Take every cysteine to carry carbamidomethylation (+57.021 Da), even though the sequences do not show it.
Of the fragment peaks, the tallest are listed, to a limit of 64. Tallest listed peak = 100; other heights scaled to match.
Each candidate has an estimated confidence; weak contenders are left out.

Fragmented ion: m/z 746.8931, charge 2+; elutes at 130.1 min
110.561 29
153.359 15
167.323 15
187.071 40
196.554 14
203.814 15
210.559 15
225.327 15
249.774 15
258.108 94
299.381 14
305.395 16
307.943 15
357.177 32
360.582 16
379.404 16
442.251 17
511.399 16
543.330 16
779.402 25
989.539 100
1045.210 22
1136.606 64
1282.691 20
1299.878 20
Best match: DAAVFPIQVEFTR
Reliability: probable
Formula: C69H105N17O20
Error: -0.4 ppm
Matched intensity: 52%
Bonds covered: 5 of 12
Species: Sparus aurata
Measured neutral mass: 1491.772 Da
Fragment assignments:
110.561 29 ?
153.359 15 ?
167.323 15 ?
187.071 40 b2
196.554 14 ?
203.814 15 ?
210.559 15 ?
225.327 15 ?
249.774 15 ?
258.108 94 b3
299.381 14 ?
305.395 16 ?
307.943 15 ?
357.177 32 b4
360.582 16 ?
379.404 16 ?
442.251 17 ?
511.399 16 ?
543.330 16 ?
779.402 25 y6
989.539 100 y8
1045.210 22 ?
1136.606 64 y9
1282.691 20 ?
1299.878 20 ?

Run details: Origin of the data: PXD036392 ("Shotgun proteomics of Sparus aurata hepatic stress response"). The sample was sourced from Sparus aurata. Experimental condition: material: liver; trial: net handling; time: 45 days. Proteins were subjected to digestion with trypsin. Analysis was carried out on Q Exactive.